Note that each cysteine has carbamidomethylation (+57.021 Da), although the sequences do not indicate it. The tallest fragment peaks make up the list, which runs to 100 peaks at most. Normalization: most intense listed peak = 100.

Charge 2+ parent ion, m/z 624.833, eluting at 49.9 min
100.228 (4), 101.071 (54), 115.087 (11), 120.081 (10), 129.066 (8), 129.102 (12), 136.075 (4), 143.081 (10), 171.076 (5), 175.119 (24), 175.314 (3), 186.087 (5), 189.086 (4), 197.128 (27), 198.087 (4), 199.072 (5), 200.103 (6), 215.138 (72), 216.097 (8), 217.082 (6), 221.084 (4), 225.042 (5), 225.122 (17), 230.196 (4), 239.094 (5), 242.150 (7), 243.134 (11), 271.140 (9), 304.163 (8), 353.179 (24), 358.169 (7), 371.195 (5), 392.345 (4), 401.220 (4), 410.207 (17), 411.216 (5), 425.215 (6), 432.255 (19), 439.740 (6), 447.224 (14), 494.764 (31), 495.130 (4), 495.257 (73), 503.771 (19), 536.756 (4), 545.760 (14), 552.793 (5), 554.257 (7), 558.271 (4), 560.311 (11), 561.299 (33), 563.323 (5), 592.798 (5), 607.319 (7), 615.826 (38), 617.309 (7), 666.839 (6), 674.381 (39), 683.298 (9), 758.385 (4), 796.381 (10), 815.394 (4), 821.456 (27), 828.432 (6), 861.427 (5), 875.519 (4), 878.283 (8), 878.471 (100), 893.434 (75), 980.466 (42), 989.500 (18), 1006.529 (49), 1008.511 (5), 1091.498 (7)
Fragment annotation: {"y1 +R": 175.119, "y2 +E": 304.163, "y3 +K": 432.255, "y4 +E": 561.299, "y5 +I": 674.381, "y6 +F": 821.456, "y7 +G": 878.471, "y7^2": 439.740, "y8 +Q": 1006.529, "y8^2": 503.771, "y9^2 +I": 560.311, "b2 +EI": 243.134, "b3 +Q": 371.195, "y8-NH3": 989.500, "y8-H2O^2": 494.764, "y8-NH3^2": 495.257, "b2-H2O": 225.122, "b3-H2O": 353.179, "b4-H2O": 410.207, "a2": 215.138, "p-H2O^2": 615.826, "QG internal": 186.087, "IQ internal": 242.150, "GFIE internal": 447.224, "immonium Q": 101.071, "immonium F": 120.081}
Peptide call: EIQGFIEKER
Match confidence: 99%
Elemental formula: C55H89N15O18; Cleavages seen: 9 of 9; Source protein: Germination protease (gpr, A0ABM5LZ34); Position in protein: 34-43; Taxon: Bacillus atrophaeus; Order not fixed by the main ion series: none
Likely also present: AAQSPLEESYR, charge 2, m/z 625.80; its peaks: b2 143.081, b3 271.140, y3 425.215, y4 554.257, y5 683.298, y6 796.381, y7 893.434, y8 980.466

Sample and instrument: Species of origin: Bacillus atrophaeus ATCC 9372. Conditions of this sample: strain: ATCC 9372; material: spores; extract: SDS-PAGE single band, trypsin digest. The protease used was trypsin. Which instrument? Q Exactive HF.